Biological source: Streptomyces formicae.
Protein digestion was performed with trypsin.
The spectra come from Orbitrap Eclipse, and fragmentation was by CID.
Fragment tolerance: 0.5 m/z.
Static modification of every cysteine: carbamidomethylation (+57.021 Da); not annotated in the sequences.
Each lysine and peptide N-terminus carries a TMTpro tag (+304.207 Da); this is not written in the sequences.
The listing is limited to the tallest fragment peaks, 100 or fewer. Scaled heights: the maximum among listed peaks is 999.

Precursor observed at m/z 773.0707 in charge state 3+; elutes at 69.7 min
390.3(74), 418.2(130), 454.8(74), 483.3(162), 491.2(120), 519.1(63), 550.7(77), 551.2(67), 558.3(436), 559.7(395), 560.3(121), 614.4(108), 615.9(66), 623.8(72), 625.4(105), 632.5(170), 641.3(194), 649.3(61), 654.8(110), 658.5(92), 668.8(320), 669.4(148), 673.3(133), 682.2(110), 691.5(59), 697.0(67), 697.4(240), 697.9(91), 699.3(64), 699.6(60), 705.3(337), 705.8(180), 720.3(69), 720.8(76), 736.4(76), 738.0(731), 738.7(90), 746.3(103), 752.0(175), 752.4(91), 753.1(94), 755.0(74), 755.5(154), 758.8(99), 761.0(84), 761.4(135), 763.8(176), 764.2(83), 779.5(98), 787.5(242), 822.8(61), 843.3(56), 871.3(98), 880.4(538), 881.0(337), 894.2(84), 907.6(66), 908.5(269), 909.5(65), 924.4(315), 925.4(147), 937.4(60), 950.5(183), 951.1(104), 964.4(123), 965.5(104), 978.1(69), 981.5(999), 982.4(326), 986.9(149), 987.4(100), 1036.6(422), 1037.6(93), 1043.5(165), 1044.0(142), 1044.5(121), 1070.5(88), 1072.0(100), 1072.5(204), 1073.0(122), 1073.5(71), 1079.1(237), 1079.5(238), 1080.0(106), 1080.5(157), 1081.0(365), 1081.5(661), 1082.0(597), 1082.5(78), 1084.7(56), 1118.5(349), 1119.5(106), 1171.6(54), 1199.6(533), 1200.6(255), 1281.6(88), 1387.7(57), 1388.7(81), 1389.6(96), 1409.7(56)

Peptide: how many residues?
18 residues long.

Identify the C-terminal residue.
R, that is, arginine.

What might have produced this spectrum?
IITFEGAYHGHNDNVLGR, very high

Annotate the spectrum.
  390.3 a_1
  418.2 b_1
  491.2 y_9^2+
  558.3 y_5
  559.7 y_10^2+
  614.4 b_3-H2O
  632.5 b_3
  641.3 y_11^2+
  668.8 b_9^2+
  673.3 y_6
  697.4 b_10^2+
  705.3 y_13^2+
  779.5 b_4
  787.5 y_7
  843.3 y_15^2+
  880.4 b_13^2+
  894.2 y_16^2+
  908.5 b_5
  909.5 b_5 iso1
  924.4 y_8
  925.4 y_8 iso1
  937.4 b_14^2+
  950.5 y_17^2+
  964.4 y_9-NH3
  978.1 b_15-H2O^2+
  981.5 y_9
  982.4 y_9 iso1
  986.9 b_15^2+
  1036.6 b_7
  1037.6 b_7 iso1
  1043.5 b_16^2+
  1072.5 b_17^2+
  1118.5 y_10
  1119.5 y_10 iso1
  1171.6 a_8
  1199.6 b_8
  1200.6 b_8 iso1
  1281.6 y_11
  1409.7 y_13

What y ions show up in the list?
y5, y6, y7, y8, y9, y10, y11, y13, y15, y16 and y17.